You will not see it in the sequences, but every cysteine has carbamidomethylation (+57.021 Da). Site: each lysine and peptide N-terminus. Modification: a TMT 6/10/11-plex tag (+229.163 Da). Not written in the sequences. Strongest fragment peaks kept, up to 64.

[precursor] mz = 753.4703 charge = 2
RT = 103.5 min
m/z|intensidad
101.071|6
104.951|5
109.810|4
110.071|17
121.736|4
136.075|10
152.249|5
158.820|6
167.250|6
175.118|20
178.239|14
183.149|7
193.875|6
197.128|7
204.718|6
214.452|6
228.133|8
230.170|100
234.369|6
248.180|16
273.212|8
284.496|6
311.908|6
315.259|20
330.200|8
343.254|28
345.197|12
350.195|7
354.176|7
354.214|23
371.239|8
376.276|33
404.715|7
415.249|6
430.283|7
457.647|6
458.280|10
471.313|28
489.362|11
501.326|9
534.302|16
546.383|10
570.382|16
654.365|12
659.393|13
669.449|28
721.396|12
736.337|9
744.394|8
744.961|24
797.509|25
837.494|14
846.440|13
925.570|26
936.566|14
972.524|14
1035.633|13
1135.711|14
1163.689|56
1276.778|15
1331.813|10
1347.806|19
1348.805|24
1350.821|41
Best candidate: LQVVQQPLPVR (prob. 0.99)
Molecular formula: C66[13C]4H121N18[15N]O17 | Theoretical neutral mass: 1504.9292 Da | Precursor error: -2.1 ppm | Protein match: Fatty acid synthase (FASN, A0ABI7YDG3) | Residues whose order the peaks leave open: P7-L8, P9-V10
Assignments: 101.071 is imm(Q), 175.118 is y1, 230.170 is cleaved tag, 315.259 is a1, 343.254 is b1, 354.176 is int. QQP, 354.214 is y3-NH3, 371.239 is y3, 471.313 is b2, 570.382 is b3, 669.449 is b4, 744.961 is p-NH3++, 797.509 is b5, 837.494 is y7, 925.570 is b6, 936.566 is y8, 1035.633 is y9, 1135.711 is b8, 1163.689 is y10, 1331.813 is b10

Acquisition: The analysed material came from Felis catus. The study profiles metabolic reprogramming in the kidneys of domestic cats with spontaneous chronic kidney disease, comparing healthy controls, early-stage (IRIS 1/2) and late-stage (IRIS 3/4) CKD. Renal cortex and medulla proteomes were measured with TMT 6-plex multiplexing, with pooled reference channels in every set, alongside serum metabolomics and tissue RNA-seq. Experimental condition: material: kidney cortex. Digest: trypsin. For these measurements the instrument was Orbitrap Fusion Lumos.